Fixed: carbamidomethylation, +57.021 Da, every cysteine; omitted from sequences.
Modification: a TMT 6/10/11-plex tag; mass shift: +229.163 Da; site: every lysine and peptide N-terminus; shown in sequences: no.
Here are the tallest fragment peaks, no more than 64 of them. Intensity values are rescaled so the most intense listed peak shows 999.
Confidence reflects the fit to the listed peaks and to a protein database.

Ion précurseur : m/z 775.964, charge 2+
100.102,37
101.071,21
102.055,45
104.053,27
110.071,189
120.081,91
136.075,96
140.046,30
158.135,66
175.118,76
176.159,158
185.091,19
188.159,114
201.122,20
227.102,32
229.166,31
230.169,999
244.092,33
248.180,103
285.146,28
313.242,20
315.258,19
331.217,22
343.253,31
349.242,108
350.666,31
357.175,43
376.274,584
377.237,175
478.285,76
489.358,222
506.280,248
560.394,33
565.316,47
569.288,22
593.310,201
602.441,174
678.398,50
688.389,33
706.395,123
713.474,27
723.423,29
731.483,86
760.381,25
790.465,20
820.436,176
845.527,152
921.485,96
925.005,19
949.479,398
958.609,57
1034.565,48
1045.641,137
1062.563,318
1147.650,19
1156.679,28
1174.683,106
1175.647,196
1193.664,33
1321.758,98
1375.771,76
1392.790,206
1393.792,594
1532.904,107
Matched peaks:
- imm E, 102.055
- imm F, 120.081
- SL internal, 201.122
- whole tag, 230.169
- NE internal, 244.092
- a1, 349.242
- LNE internal, 357.175
- y1, 376.274
- b1, 377.237
- a2, 478.285
- y2, 489.358
- b2, 506.280
- a3, 565.316
- b3, 593.310
- y3, 602.441
- a4, 678.398
- b4-H2O, 688.389
- b4, 706.395
- y4-H2O, 713.474
- y4, 731.483
- b5, 820.436
- y5, 845.527
- a6, 921.485
- b6, 949.479
- y6, 958.609
- a7, 1034.565
- y7, 1045.641
- b7, 1062.563
- a8, 1147.650
- y8-H2O, 1156.679
- y8, 1174.683
- b8, 1175.647
Proposed sequence: FESLNELIK
Estimated confidence: secure, 99%
Modifications: only the fixed ones
Formula: C66[13C]8H121N13[15N]2O20
Calculated monoisotopic mass: 1549.9121 Da
Bonds covered: 8 of 8
Observed mass: 1549.913 Da
Residues the ladder does not order: none

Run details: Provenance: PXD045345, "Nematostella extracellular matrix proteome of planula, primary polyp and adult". This sample is of Nematostella vectensis origin. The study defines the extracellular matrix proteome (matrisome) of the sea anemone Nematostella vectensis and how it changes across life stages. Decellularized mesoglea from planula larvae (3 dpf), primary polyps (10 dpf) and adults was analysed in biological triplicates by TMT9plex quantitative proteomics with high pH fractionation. Sample conditions: material: decellularized mesoglea (extracellular matrix). Digestion was done with trypsin. Acquisition was done on Q Exactive.